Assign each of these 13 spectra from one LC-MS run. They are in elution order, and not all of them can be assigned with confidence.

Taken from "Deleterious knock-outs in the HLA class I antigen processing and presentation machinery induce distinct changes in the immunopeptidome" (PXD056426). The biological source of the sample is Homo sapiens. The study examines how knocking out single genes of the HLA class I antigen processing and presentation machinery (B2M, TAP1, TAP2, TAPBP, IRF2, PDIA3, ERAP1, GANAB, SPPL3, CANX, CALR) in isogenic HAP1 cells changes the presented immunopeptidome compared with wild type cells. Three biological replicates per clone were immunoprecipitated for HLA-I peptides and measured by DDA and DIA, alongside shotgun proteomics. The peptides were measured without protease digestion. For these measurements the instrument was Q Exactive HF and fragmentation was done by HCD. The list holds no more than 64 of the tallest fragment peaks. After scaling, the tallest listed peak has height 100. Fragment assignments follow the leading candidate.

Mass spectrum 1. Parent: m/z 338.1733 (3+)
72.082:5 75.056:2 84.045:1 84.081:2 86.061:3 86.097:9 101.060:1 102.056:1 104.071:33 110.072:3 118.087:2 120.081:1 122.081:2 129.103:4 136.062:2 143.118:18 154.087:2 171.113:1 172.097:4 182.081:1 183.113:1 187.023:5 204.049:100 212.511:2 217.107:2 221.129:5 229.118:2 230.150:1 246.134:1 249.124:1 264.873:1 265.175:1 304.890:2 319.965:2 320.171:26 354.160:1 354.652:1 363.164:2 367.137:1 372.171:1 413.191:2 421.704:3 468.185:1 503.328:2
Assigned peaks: 118.09 is y1 +V, 421.70 is y7++, 171.11 is b2 +GI, 229.12 is y2-H2O, 413.19 is y7-NH3++, 143.12 is a2, 72.08 is immonium V, 84.05 is immonium E-H2O, 84.08 is immonium K-NH3, 86.10 is immonium L/I, 102.06 is immonium E, 110.07 is immonium H
Match: GIDNHTKEV
Probability: 80%

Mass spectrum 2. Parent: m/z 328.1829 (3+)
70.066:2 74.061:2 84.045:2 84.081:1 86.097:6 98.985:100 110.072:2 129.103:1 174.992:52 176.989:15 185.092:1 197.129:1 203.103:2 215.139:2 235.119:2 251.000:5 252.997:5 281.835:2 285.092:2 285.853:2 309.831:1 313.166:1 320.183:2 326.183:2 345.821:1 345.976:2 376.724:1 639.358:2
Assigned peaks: 326.18 is y3 +HGL, 639.36 is y6 +GQK, 320.18 is y6++, 376.72 is y7++ +I, 74.06 is a1, 203.10 is a2, 84.05 is immonium E-H2O, 84.08 is immonium K-NH3, 86.10 is immonium L/I, 110.07 is immonium H
Match: TEIGQKHGL
Probability: 90%
Theoretical neutral mass: 981.5243 Da
Bonds covered: 3 of 8
Organism: Homo sapiens

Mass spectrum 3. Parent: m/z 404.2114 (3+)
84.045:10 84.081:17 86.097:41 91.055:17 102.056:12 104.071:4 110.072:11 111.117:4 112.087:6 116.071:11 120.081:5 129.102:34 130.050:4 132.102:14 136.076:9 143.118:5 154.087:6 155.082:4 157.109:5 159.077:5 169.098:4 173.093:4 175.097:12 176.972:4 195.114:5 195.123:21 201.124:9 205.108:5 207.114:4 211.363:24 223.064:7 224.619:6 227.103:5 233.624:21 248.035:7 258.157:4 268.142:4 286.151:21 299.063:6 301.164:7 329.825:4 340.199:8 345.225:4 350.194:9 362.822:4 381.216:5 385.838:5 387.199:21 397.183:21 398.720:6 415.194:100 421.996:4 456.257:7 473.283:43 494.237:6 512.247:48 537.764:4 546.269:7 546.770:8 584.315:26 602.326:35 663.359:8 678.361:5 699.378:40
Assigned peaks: 132.10 is y1 +L, 345.23 is y3 +RG, 473.28 is y4 +Q, 602.33 is y5 +E, 699.38 is y6 +P, 350.19 is y6++, 398.72 is y7++ +P, 286.15 is b2 +RE, 415.19 is b3 +E, 512.25 is b4 +P, 456.26 is y4-NH3, 584.32 is y5-H2O, 268.14 is b2-H2O, 397.18 is b3-H2O, 494.24 is b4-H2O, 258.16 is a2, 387.20 is a3, 195.11 is int PP, 227.10 is int EP, 84.05 is immonium E-H2O, 86.10 is immonium L/I, 102.06 is immonium E, 112.09 is immonium R-NH3
Match: REEPPEQRGL
Probability: 99%
Theoretical neutral mass: 1209.6102 Da
Bonds covered: 7 of 9
Organism: Homo sapiens

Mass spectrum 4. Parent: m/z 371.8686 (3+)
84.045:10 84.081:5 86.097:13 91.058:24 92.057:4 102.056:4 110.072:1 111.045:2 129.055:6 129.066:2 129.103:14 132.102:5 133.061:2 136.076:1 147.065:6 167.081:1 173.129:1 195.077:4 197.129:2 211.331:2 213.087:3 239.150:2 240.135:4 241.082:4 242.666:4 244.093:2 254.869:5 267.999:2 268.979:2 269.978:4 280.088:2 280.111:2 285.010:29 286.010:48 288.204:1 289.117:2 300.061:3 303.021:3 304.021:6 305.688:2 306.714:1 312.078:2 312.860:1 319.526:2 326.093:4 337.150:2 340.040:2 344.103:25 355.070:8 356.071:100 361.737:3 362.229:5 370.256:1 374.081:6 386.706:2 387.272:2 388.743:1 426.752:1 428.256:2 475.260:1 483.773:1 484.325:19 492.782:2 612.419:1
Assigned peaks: 132.10 is y1 +L, 288.20 is y2 +R, 387.27 is y3 +V, 484.33 is y4 +P, 242.67 is y4++, 612.42 is y5 +K, 306.71 is y5++, 428.26 is y7++ +DQ, 492.78 is y8++ +E, 362.23 is y6-NH3++, 483.77 is y8-H2O++, 241.08 is b2-H2O, 102.06 is a1, 84.05 is immonium E-H2O, 84.08 is immonium K-NH3, 86.10 is immonium L/I
Match: EEDQKPVRL
Probability: 90%
Theoretical neutral mass: 1112.5826 Da
Bonds covered: 7 of 8
Organism: Homo sapiens

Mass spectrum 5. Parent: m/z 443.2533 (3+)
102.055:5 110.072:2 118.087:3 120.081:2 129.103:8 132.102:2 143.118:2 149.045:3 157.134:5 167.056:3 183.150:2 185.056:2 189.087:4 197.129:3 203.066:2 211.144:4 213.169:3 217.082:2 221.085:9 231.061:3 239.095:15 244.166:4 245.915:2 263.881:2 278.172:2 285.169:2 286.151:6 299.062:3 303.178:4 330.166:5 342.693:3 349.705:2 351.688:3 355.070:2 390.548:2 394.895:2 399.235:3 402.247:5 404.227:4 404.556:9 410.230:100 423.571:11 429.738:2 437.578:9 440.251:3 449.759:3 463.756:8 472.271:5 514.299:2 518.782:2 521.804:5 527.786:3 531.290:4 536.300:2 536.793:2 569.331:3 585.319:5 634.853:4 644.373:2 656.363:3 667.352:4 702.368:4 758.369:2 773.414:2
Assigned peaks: 118.09 is y1 +V, 402.25 is y3 +QR, 531.29 is y4 +E, 644.37 is y5 +L, 773.41 is y6 +E, 521.80 is y8++ +LR, 286.15 is b2 +RE, 399.24 is b3 +L, 278.17 is b4++ +R, 342.69 is b5++ +E, 463.76 is b7++ +LE, 527.79 is b8++ +Q, 667.35 is b5-NH3, 518.78 is b8-H2O++, 437.58 is parent-NH3+++, 102.06 is immonium E
Match: RELRELEQRV
Probability: 99%
Theoretical neutral mass: 1326.7368 Da
Bonds covered: 8 of 9
Organism: Homo sapiens

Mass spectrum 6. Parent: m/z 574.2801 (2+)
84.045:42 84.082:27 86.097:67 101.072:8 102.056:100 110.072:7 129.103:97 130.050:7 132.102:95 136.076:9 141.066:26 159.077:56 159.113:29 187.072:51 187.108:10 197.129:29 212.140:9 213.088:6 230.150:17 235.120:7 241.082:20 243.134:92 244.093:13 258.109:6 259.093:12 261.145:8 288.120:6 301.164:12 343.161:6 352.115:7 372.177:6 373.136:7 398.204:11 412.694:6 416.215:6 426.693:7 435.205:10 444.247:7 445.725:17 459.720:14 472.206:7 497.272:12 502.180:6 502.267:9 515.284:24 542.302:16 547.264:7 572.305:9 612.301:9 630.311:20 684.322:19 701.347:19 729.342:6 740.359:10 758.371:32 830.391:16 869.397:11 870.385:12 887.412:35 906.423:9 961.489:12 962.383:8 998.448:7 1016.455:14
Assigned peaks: 132.10 is y1 +L, 261.15 is y2 +E, 961.49 is y8, 187.07 is b2 +GE, 288.12 is b3 +T, 416.22 is b4 +K, 515.28 is b5 +V, 630.31 is b6 +D, 758.37 is b7 +Q, 887.41 is b8 +E, 1016.46 is b9 +E, 243.13 is y2-H2O, 372.18 is y3-H2O, 398.20 is b4-H2O, 497.27 is b5-H2O, 612.30 is b6-H2O, 740.36 is b7-H2O, 869.40 is b8-H2O, 870.39 is b8-NH3, 435.21 is b8-H2O++, 998.45 is b9-H2O, 159.08 is a2, 212.14 is int TK-H2O, 230.15 is int TK, 241.08 is int EE-H2O, 244.09 is int DQ, 258.11 is int QE, 259.09 is int EE, 343.16 is int VDQ, 373.14 is int DQE, 444.25 is int TKVD, 472.21 is int VDQE, 502.18 is int DQEE, 84.05 is immonium E-H2O, 84.08 is immonium K-NH3, 86.10 is immonium L/I, 101.07 is immonium Q, 102.06 is immonium E
Match: GETKVDQEEL
Probability: 99%
Theoretical neutral mass: 1146.5404 Da
Bonds covered: 8 of 9
Organism: Homo sapiens

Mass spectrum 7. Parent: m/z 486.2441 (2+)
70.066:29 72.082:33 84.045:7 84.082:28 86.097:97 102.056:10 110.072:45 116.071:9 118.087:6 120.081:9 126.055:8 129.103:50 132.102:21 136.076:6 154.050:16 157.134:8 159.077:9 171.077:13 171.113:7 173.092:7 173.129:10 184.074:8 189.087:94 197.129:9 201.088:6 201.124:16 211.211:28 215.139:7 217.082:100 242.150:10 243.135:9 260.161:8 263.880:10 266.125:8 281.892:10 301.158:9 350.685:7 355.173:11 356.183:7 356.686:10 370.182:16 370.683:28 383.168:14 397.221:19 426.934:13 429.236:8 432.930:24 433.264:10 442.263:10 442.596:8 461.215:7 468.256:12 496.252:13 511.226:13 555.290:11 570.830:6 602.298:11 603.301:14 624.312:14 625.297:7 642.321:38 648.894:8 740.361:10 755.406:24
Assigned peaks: 132.10 is y1 +L, 260.16 is y2 +Q, 397.22 is y3 +H, 468.26 is y4 +A, 555.29 is y5 +S, 642.32 is y6 +S, 755.41 is y7 +L, 217.08 is b2 +SE, 242.15 is y2-H2O, 243.14 is y2-NH3, 624.31 is y6-H2O, 625.30 is y6-NH3, 189.09 is a2, 159.08 is int SA, 173.13 is int LS-CO, 201.12 is int LS, 266.13 is int HQ, 383.17 is int SSAH, 84.05 is immonium E-H2O, 86.10 is immonium L/I, 102.06 is immonium E, 110.07 is immonium H
Match: SELSSAHQL
Probability: 99%
Theoretical neutral mass: 970.4720 Da
Bonds covered: 7 of 8
Organism: Homo sapiens

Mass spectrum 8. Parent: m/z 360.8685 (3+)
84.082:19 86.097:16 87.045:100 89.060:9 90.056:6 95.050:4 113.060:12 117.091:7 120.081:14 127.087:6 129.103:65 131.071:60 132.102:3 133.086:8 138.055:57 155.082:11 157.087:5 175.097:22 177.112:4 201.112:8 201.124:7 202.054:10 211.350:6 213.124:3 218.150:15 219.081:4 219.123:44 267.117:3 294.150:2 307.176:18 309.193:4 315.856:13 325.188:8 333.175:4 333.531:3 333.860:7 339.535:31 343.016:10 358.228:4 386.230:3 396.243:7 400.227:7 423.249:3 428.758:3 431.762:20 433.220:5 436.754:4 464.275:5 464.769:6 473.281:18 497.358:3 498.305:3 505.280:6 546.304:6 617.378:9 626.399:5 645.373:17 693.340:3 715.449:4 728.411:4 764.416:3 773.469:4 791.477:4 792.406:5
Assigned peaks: 90.06 is y1 +A, 218.15 is y2 +K, 715.45 is y6, 358.23 is y6++, 431.76 is y7++ +F, 505.28 is y8++ +M(+15.99), 219.08 is b2 +AM(+15.99), 201.12 is y2-NH3, 423.25 is y7-NH3++, 473.28 is y8-CH4SO++, 155.08 is b2-CH4SO, 339.54 is parent-CH4SO+++, 84.08 is immonium K-NH3, 86.10 is immonium L/I, 120.08 is immonium F
Match: AM(+15.99)FERIVKA
Probability: 90%
Theoretical neutral mass: 1079.5798 Da
Bonds covered: 5 of 8
Organism: Homo sapiens

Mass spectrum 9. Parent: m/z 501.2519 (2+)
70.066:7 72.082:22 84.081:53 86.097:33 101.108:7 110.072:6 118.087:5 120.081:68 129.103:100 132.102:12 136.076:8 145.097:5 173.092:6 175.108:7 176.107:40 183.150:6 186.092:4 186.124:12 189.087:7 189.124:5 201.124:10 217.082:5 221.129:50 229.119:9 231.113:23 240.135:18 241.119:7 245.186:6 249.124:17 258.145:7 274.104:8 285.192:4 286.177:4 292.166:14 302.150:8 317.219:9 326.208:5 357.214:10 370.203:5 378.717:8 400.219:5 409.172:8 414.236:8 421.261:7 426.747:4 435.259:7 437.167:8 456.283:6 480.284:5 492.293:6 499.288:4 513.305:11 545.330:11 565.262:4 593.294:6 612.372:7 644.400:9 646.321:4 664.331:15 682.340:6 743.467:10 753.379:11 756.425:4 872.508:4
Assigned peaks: 189.12 is y2 +VA, 317.22 is y3 +K, 480.28 is y4 +Y, 682.34 is y6 +SD, 753.38 is y7 +A, 249.12 is b2 +FT, 664.33 is y6-H2O, 231.11 is b2-H2O, 302.15 is b3-H2O, 221.13 is a2, 292.17 is a3, 274.10 is int ASD, 437.17 is int ASDY, 72.08 is immonium V, 84.08 is immonium K-NH3, 101.11 is immonium K, 120.08 is immonium F, 136.08 is immonium Y
Match: FTASDYKVA
Probability: 99%
Theoretical neutral mass: 1000.4866 Da
Bonds covered: 5 of 8
Organism: Homo sapiens
Apparently also in the isolation window: KEVVGKDLL, 2+, precursor 500.81. Ions: 132.10 is y1, 245.19 is y2, 258.15 is b2, 357.21 is b3, 456.28 is b4, 513.31 is b5, 545.33 is y5, 644.40 is y6, 743.47 is y7, 756.43 is b7, 872.51 is y8

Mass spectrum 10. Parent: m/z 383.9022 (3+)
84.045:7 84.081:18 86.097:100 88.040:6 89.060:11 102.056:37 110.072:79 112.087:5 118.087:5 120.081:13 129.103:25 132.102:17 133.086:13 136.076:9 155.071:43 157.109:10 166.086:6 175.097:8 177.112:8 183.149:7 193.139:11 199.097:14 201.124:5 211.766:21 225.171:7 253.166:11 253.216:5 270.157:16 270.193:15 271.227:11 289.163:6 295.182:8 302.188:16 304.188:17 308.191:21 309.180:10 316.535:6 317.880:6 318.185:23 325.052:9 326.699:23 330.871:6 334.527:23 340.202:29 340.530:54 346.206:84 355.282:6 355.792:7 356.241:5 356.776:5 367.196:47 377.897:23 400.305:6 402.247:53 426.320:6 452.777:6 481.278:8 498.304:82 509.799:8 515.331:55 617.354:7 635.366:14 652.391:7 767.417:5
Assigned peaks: 132.10 is y1 +L, 402.25 is y3 +RN, 515.33 is y4 +I, 652.39 is y5 +H, 326.70 is y5++, 767.42 is y6 +D, 270.19 is b2 +RL, 498.30 is b4 +ID, 635.37 is b5 +H, 318.19 is b5++, 452.78 is b7++ +IR, 509.80 is b8++ +N, 253.17 is b2-NH3, 481.28 is b4-NH3, 617.35 is b5-H2O, 309.18 is b5-H2O++, 355.28 is a3, 377.90 is parent-H2O+++, 86.10 is immonium L/I, 88.04 is immonium D, 110.07 is immonium H, 112.09 is immonium R-NH3
Match: RLIDHIRNL
Probability: 99%
Theoretical neutral mass: 1148.6778 Da
Bonds covered: 7 of 8
Organism: Homo sapiens

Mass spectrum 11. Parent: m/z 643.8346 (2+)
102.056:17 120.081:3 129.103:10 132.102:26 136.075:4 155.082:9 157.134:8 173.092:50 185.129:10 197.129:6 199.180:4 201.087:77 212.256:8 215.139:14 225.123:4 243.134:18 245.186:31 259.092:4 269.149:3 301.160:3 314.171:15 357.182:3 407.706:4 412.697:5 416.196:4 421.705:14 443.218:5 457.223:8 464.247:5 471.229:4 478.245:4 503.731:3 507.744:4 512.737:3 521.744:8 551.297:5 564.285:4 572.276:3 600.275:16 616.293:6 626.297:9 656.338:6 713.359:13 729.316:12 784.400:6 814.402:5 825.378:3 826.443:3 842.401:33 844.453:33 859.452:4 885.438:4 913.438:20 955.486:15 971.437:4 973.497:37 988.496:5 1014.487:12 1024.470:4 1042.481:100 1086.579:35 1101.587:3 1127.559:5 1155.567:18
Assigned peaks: 132.10 is y1 +L, 245.19 is y2 +L, 844.45 is y7, 973.50 is y8 +E, 1086.58 is y9 +L, 201.09 is b2 +AE, 314.17 is b3 +L, 443.22 is b4 +E, 656.34 is b6 +GR, 784.40 is b7 +Q, 913.44 is b8 +E, 457.22 is b8++, 1042.48 is b9 +E, 521.74 is b9++, 1155.57 is b10 +L, 826.44 is y7-H2O, 955.49 is y8-H2O, 478.25 is y8-H2O++, 1024.47 is b9-H2O, 512.74 is b9-H2O++, 173.09 is a2, 885.44 is a8, 1014.49 is a9, 215.14 is int EL-CO, 225.12 is int EL-H2O, 243.13 is int EL, 259.09 is int EE, 471.23 is int EGRQ, 102.06 is immonium E
Match: AELEGRQEELL
Probability: 99%
Theoretical neutral mass: 1285.6514 Da
Bonds covered: 8 of 10
Organism: Homo sapiens

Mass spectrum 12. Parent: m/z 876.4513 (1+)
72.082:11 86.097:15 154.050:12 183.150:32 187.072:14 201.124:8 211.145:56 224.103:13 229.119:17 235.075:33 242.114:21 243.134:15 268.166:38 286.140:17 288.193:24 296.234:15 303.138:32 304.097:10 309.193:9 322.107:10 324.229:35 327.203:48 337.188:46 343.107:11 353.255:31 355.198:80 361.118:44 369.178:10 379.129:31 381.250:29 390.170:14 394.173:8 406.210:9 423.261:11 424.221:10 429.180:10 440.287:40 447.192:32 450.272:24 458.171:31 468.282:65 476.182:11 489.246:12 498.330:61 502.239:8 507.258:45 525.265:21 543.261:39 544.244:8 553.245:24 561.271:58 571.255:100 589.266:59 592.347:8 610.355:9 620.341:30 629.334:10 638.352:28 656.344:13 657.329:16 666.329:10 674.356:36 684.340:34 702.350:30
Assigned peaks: 288.19 is y3 +IGV, 498.33 is y5 +PL, 235.08 is b2 +SM(+15.99), 322.11 is b3 +S, 379.13 is b4 +G, 476.18 is b5 +P, 589.27 is b6 +L, 702.35 is b7 +I, 361.12 is b4-H2O, 458.17 is b5-H2O, 525.27 is b6-CH4SO, 571.26 is b6-H2O, 638.35 is b7-CH4SO, 684.34 is b7-H2O, 561.27 is a6, 674.36 is a7, 224.10 is int SGP-H2O, 242.11 is int SGP, 268.17 is int GPL, 324.23 is int PLI, 355.20 is int SGPL, 381.25 is int GPLI, 72.08 is immonium V, 86.10 is immonium L/I
Match: SM(+15.99)SGPLIGV
Probability: 99%
Theoretical neutral mass: 875.4423 Da
Bonds covered: 6 of 8
Organism: Homo sapiens

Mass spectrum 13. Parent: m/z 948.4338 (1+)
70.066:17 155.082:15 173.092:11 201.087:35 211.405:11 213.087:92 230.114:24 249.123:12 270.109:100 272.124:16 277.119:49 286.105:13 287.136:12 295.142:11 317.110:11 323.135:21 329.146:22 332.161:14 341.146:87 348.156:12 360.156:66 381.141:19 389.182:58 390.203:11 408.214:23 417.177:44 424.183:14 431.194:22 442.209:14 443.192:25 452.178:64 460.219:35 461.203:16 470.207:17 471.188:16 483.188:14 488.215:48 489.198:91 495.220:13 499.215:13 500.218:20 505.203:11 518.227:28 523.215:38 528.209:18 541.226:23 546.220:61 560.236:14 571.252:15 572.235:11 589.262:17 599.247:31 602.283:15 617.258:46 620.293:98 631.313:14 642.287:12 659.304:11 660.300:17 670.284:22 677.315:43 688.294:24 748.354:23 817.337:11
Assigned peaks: 408.21 is y3 +FEL, 620.29 is y5 +PD, 677.32 is y6 +G, 748.35 is y7 +A, 201.09 is b2 +AE, 272.12 is b3 +A, 329.15 is b4 +G, 541.23 is b6 +PD, 688.29 is b7 +F, 817.34 is b8 +E, 390.20 is y3-H2O, 602.28 is y5-H2O, 659.30 is y6-H2O, 523.22 is b6-H2O, 670.28 is b7-H2O, 173.09 is a2, 660.30 is a7, 270.11 is int GPD, 341.15 is int AGPD, 360.16 is int PDF, 417.18 is int GPDF, 489.20 is int PDFE, 70.07 is immonium P
Match: AEAGPDFEL
Probability: 99%
Theoretical neutral mass: 947.4236 Da
Bonds covered: 6 of 8
Organism: Homo sapiens